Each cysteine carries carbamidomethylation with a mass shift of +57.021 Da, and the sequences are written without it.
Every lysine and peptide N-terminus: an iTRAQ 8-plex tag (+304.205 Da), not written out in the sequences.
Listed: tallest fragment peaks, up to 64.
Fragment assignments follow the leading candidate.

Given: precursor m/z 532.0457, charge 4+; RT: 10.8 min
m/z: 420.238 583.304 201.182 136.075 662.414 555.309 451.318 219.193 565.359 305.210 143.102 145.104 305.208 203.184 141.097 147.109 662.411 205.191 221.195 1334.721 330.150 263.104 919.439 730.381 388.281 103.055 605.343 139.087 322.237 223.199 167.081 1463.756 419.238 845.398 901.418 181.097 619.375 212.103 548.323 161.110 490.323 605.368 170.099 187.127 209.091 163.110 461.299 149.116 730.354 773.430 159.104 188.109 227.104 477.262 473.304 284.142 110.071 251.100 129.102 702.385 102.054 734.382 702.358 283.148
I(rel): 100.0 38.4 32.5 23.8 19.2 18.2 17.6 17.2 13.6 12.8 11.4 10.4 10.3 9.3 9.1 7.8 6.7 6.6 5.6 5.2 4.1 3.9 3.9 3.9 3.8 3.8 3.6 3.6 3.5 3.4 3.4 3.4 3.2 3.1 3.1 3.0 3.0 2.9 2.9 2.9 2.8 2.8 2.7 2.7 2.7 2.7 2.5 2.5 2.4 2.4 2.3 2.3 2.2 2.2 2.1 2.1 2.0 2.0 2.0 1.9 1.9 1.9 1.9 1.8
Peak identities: 451.318 y1 +K | 565.359 y2 +N | 662.414 y3 +P | 420.238 b1 +D | 583.304 b2 +Y | 845.398 b4 +FD | 1334.721 b6 +GK | 1463.756 b7 +E | 555.309 a2 | 209.091 int. EP-H2O | 212.103 int. PN | 227.104 int. EP | 263.104 int. FD | 619.375 int. GKE | 102.054 imm(E) | 136.075 imm(Y) | 305.210 intact tag
Sequences that fit:
- DYFDGKEPNK	0.99
Modified residues: only the fixed ones
Monoisotopic mass: 2124.1619 Da

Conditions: The specimen is from Arachis hypogaea. Sample details: run type: fraction series; material: shell; extract: high-pH reversed-phase peptide fraction; itraq channels: mixed treatment conditions. Protease: trypsin. Instrument for these spectra: TripleTOF 5600.